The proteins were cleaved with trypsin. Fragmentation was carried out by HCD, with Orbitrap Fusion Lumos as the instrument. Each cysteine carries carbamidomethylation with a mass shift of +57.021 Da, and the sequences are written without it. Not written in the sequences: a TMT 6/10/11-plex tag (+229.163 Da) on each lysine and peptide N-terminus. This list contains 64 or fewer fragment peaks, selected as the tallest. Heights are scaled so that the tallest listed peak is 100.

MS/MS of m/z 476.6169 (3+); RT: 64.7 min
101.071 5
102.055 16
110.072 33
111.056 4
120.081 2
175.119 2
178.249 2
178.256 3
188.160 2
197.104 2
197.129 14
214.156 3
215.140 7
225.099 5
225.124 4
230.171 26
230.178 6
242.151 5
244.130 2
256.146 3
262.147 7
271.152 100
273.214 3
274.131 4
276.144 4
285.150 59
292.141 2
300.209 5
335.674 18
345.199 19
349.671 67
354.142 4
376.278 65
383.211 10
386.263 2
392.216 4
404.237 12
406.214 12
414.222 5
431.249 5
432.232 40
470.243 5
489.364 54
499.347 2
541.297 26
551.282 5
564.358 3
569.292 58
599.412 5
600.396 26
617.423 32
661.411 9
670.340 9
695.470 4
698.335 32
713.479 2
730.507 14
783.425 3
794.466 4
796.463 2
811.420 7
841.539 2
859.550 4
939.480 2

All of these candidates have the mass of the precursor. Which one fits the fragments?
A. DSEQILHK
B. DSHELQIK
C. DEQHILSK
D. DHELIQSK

It's B: DSHELQIK.

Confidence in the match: secure
Peak assignments:
b4++ 349.671
y1+ 376.278
b3++ 285.150
b3+ 569.292
y2+ 489.364
b2+ 432.232
immonium H 110.072
y3+ 617.423
b4+ 698.335
a3+ 541.297
y3-NH3+ 600.396
tag ion 230.171
b1+ 345.199
immonium E 102.055
y4+ 730.507
a2+ 404.237
b5++ 406.214
a4+ 670.340
b5+ 811.420
b6++ 470.243
int SH 225.099
immonium Q 101.071
b2-H2O+ 414.222
int LQ 242.151
b3-H2O+ 551.282
y3-H2O+ 599.412
b3-H2O++ 276.144
int SHE 354.142
y5+ 859.550
a5+ 783.425
int LQ-CO 214.156
b6+ 939.480
int SH-CO 197.104
y4-NH3+ 713.479
y5-H2O+ 841.539